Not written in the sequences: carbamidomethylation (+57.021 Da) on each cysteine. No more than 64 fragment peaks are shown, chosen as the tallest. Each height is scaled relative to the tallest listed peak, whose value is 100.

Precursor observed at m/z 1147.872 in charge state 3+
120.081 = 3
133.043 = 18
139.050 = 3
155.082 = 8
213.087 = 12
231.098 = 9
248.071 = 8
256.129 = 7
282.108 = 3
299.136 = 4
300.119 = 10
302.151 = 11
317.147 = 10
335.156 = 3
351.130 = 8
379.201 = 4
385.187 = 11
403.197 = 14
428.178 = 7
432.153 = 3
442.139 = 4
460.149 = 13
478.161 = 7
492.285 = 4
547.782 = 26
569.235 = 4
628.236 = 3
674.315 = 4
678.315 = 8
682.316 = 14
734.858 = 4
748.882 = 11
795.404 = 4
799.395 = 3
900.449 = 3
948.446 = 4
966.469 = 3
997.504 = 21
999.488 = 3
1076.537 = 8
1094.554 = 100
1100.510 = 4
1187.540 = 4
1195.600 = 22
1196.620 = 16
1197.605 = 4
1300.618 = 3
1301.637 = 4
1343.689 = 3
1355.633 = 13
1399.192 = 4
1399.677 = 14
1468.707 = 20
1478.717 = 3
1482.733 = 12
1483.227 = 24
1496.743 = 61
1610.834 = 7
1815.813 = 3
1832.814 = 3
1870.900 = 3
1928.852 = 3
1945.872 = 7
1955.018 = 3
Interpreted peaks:
- imm F, 120.081
- imm C(cam), 133.043
- int. PG, 155.082
- b(2)-H2O, 213.087
- b(2), 231.098
- int. SC, 248.071
- int. PAS, 256.129
- b(3)-H2O, 300.119
- int. PGF, 302.151
- y(3), 379.201
- int. PGFT, 403.197
- int. PASGD, 428.178
- b(4)-H2O, 460.149
- b(4), 478.161
- y(4), 492.285
- y(10)++, 547.782
- b(6)-H2O, 628.236
- y(14)++, 748.882
- y(8), 900.449
- y(9), 997.504
- y(10)-H2O, 1076.537
- y(10), 1094.554
- y(11), 1195.600
- y(28)++, 1482.733
- y(28)++ M+1, 1483.227
- y(14), 1496.743
- b(18)-NH3, 1928.852
- b(18), 1945.872
Interpretation: ETSCPASGDFVISHSQELPGFTPPGSYTLTMK
Est. probability: 0.90
Close rivals: none
Modified residues: only the fixed ones
Molecular formula: C151H229N37O51S2
Bonds covered: 9 of 31
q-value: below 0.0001
From protein: MD-2-related lipid-recognition domain-containing protein (LOC101249001, A0A3Q7E8A8)
Organism: Solanum lycopersicum
Observed mass: 3440.594 Da
Stretches of unproven order: E1-T2, S3-C4, P5-L18, P19-F21, G25-T28, T30-K32

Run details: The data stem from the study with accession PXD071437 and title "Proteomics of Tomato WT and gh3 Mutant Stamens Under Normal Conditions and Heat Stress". The sample originates from Solanum lycopersicum. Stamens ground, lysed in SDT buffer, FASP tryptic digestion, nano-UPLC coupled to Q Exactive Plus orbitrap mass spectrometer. Sample conditions: strain: Micro-Tom; material: stamens from 10 mm floral buds. Enzyme used for proteolysis: trypsin.